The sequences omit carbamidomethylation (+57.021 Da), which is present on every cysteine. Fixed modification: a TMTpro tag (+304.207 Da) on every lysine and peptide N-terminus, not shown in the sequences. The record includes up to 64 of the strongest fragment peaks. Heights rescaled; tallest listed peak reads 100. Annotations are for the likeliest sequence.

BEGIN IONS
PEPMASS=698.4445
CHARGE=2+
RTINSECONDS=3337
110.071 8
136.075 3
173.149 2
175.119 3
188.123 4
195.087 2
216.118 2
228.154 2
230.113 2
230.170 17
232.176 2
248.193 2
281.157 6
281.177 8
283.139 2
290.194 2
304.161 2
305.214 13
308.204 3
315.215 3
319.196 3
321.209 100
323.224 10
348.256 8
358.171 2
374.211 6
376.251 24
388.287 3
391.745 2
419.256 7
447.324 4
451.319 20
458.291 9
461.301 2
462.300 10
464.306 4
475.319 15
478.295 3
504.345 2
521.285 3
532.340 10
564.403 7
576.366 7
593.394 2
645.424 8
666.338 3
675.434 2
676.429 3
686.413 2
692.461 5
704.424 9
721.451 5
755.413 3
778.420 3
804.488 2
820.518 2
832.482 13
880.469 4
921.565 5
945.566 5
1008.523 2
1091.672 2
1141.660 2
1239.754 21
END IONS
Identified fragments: intact tag (305.214), a1 (348.256), internal TQQ (358.171), b1 (376.251), a2 (447.324), y1 (451.319), b2 (475.319), y2 (564.403), b3 (576.366), y3-NH3 (675.434), a4 (676.429), b4-H2O (686.413), y3 (692.461), b4 (704.424), a5 (804.488), y4 (820.518), b5 (832.482), y5 (921.565), b6 (945.566)
Candidate: AVTQQIK
Reliability: 99%
Chemical formula: C50[13C]14H112N12[15N]4O17; Calculated mass: 1394.8742 Da; Mass error: +0.1 ppm; Matched intensity: 32%; Bond coverage: 6 of 6; Protein: E3 ubiquitin-protein ligase UBR2 (Ubr2, Q6WKZ8); Location: 1249-1255

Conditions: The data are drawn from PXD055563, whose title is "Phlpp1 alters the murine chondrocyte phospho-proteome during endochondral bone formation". Source organism: Mus musculus. Peptides were generated by digestion with trypsin. Recorded on Orbitrap Fusion Lumos.